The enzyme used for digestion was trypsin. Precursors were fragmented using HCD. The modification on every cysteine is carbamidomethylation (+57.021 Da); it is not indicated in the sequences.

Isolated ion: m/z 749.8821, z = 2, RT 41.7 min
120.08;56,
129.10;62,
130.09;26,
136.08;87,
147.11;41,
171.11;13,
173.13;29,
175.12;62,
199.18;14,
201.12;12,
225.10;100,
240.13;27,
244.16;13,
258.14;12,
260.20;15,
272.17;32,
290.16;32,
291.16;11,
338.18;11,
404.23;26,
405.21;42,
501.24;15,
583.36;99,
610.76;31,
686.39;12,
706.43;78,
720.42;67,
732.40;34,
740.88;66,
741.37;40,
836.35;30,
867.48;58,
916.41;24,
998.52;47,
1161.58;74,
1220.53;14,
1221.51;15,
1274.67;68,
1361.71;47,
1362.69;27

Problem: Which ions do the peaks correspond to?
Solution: y1 175.12; y2 272.17; y5 583.36; y6 720.42; y7 867.48; y8 998.52; y9 1161.58; y10 1274.67; y11 1361.71; b2 225.10; b3 338.18; b4 501.24; b7 916.41; precursor-H2O^2+ 740.88; precursor-NH3^2+ 741.37; SL-CO internal 173.13; SL internal 201.12; immonium F 120.08; immonium Y 136.08

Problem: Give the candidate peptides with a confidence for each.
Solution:
* HSLYMFHPTLPR, probability 99%

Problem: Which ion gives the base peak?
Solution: The peak at m/z 225.10 is b2: the first 2 residues (HS), charge 1+.